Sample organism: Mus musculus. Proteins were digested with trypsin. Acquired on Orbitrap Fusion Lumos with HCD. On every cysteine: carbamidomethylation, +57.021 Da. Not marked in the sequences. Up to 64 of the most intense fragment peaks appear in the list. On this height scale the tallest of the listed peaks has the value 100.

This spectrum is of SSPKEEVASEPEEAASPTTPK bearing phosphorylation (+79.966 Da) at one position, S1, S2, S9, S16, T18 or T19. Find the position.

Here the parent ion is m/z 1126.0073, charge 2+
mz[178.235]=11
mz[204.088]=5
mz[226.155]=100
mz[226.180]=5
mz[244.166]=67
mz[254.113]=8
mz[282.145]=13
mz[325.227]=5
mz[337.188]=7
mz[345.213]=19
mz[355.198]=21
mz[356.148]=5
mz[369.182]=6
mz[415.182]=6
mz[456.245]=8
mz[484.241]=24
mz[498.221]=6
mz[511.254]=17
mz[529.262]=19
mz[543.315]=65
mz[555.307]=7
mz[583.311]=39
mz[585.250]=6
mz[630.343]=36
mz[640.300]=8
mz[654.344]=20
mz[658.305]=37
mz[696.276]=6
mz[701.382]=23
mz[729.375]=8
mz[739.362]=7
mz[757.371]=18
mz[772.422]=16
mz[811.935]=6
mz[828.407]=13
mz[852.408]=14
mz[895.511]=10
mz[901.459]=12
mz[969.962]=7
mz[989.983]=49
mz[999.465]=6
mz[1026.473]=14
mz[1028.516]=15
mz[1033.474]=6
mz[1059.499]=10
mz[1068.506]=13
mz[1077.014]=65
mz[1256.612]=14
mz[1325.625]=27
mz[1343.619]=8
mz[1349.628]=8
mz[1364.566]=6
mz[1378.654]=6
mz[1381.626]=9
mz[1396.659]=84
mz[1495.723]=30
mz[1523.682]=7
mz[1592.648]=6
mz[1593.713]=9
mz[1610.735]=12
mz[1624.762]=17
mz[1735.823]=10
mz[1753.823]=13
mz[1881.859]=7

Site: S9. Peptide: SSPKEEVAS(+79.97)EPEEAASPTTPK. Putting the modification on S9 matches b5 at 529.262, b6 at 658.305 and b8 at 828.407; putting it on S2 does not. Agreement with y6 at 630.343, y7 at 701.382 and y8 at 772.422 is found for S9 but not for S16. Agreement with b5 at 529.262, b6 at 658.305 and b8 at 828.407 is found for S9 but not for S1.

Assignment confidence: 99%
Fragment assignments: [(226.16, "y2-H2O"), (244.17, "y2"), (254.11, "b3-H2O"), (337.19, "int. PKE-H2O"), (345.21, "y3"), (355.20, "int. PKE"), (356.15, "int. EPE"), (484.24, "int. PKEE"), (498.22, "int. PEEAA"), (511.25, "b5-H2O"), (529.26, "b5"), (543.32, "y5"), (583.31, "int. PKEEV"), (585.25, "int. PEEAAS"), (630.34, "y6"), (640.30, "b6-H2O"), (654.34, "int. PKEEVA"), (658.31, "b6"), (701.38, "y7"), (729.38, "a7"), (739.36, "b7-H2O"), (757.37, "b7"), (772.42, "y8"), (828.41, "b8"), (901.46, "y9"), (989.98, "y19-H3PO4^2+"), (1026.47, "b10-H3PO4"), (1077.01, "p-H3PO4^2+"), (1256.61, "y12"), (1325.63, "y13-H3PO4"), (1381.63, "b13-H3PO4"), (1396.66, "y14-H3PO4"), (1495.72, "y15-H3PO4"), (1523.68, "b15-H3PO4"), (1593.71, "y15"), (1610.74, "b16-H3PO4"), (1624.76, "y16-H3PO4"), (1753.82, "y17-H3PO4")]